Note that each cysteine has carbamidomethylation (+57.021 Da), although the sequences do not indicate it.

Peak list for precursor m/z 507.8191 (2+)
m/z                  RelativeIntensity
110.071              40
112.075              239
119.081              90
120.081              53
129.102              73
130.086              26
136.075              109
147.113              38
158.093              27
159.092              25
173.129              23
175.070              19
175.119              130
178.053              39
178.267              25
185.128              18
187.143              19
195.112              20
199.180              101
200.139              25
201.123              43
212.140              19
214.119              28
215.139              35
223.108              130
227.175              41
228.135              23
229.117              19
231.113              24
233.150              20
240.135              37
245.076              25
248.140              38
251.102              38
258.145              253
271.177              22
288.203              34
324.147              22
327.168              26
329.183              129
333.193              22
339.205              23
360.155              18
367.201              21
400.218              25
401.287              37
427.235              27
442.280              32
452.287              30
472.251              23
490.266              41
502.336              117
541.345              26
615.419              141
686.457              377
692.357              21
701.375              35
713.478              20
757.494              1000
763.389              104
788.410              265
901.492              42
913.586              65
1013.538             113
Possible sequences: {"TK(+27.99)AALTIIR": "highly likely, 90%"}
Elemental formula: C45H83N13O13
Theoretical neutral mass: 1013.6233 Da
Intensity explained: 56%
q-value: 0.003
Order taken from the database: none
Fragment annotation:
* 757.494 = y7
* 686.457 = y6
* 258.145 = b2
* 615.419 = y5
* 175.119 = y1
* 329.183 = b3
* 502.336 = y4
* 199.180 = II-CO internal
* 913.586 = y8
* 227.175 = II internal
* 401.287 = y3
* 240.135 = b2-H2O
* 215.139 = LT internal
* 288.203 = y2
* 158.093 = y1-NH3
* 400.218 = b4
* 200.139 = K(+27.99)A-CO internal
* 228.135 = K(+27.99)A internal
* 271.177 = y2-NH3
* 187.143 = LT-CO internal
* 185.128 = AL internal

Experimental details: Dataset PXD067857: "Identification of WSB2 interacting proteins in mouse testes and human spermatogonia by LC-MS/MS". Species in the dataset: Homo sapiens and Mus musculus. Recorded for this sample: material: testis lysate; treatment: control IgG pull-down. Proteins were cut into peptides with trypsin. The mass spectrometer used for acquisition was Orbitrap Fusion Lumos. Fragments with a clear isotope pattern were recalculated as singly charged ions.